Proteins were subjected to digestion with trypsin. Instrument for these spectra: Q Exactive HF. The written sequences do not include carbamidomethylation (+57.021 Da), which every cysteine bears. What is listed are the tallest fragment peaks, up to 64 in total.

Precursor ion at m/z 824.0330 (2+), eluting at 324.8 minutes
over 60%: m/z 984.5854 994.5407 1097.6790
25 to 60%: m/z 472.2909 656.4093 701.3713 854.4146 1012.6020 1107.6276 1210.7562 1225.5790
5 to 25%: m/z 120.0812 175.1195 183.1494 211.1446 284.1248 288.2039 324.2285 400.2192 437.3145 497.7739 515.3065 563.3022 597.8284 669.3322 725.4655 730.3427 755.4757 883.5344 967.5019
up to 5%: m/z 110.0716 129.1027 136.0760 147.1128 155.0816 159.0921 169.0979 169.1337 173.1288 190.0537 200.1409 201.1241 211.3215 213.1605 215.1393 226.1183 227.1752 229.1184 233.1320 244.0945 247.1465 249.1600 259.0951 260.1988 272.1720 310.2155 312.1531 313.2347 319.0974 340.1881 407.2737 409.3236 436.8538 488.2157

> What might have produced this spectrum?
{"LIPLLLTQVAIPLSR": "high"}

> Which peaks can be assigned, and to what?
y(1) 175.1195; y(4) 472.2909; y(6) 656.4093; y(7) 755.4757; y(8) 883.5344; y(9) 984.5854; y(10) 1097.6790; y(11) 1210.7562; b(2) 227.1752; b(3) 324.2285; b(4) 437.3145; internal LS-CO 173.1288; internal IP-CO 183.1494; internal LS 201.1241; internal IP 211.1446; internal LT 215.1393; internal TQVA 400.2192
Probably mixed in: ILAHHEPPVILALVDSVEEEEIANHEDIR [z=4] - y(2) 288.2039; y(5) 669.3322; b(6) 701.3713; y(7) 854.4146; y(8) 967.5019; b(10) 1107.6276; y(10) 1225.5790